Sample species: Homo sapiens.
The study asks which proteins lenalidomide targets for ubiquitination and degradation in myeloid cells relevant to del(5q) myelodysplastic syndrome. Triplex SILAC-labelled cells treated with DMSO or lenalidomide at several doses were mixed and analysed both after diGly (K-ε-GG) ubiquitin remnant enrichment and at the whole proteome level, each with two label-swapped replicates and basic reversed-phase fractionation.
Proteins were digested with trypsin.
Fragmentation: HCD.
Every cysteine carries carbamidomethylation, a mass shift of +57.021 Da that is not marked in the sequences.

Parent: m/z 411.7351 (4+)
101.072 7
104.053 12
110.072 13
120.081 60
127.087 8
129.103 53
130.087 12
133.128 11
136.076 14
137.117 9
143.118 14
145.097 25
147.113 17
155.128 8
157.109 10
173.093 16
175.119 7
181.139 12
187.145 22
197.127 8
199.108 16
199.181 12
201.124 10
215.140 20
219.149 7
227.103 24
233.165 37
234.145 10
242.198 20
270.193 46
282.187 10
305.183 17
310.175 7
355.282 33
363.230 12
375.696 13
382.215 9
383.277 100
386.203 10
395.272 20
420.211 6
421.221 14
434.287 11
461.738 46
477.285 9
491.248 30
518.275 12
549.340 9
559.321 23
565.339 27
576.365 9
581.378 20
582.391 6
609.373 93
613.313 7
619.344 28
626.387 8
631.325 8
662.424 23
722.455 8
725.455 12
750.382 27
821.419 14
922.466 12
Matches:
  RIIPEITAMKADASK, high, 99%
Modified residues: none; Mass error: +2.2 ppm; Explained intensity: 66%; Protein match: DNA topoisomerase 2-beta (TOP2B, Q02880); Location: 1241-1255; Species: Homo sapiens; Neutral mass: 1642.911 Da; Order taken from the database: R1-I2, P4-E5
Marked peaks: y1+ 147.11, y2+ 234.15, y3+ 305.18, y4+ 420.21, y5+ 491.25, y6+ 619.34, y6++ 310.18, y7+ 750.38, y7++ 375.70, y8+ 821.42, y9+ 922.47, y9++ 461.74, y10++ 518.28, y12++ 631.33, y12+++ 421.22, b2+ 270.19, b3+ 383.28, b5+ 609.37, b6+ 722.46, y1-H2O+ 129.10, y1-NH3+ 130.09, b2-NH3++ 127.09, a2+ 242.20, a3+ 355.28, a5+ 581.38, internal TA-CO 145.10, internal TA 173.09, internal IT-CO 187.15, internal IT-H2O 197.13, internal PE-CO 199.11, internal IT 215.14, internal PE 227.10, internal KADA 386.20, imm M 104.05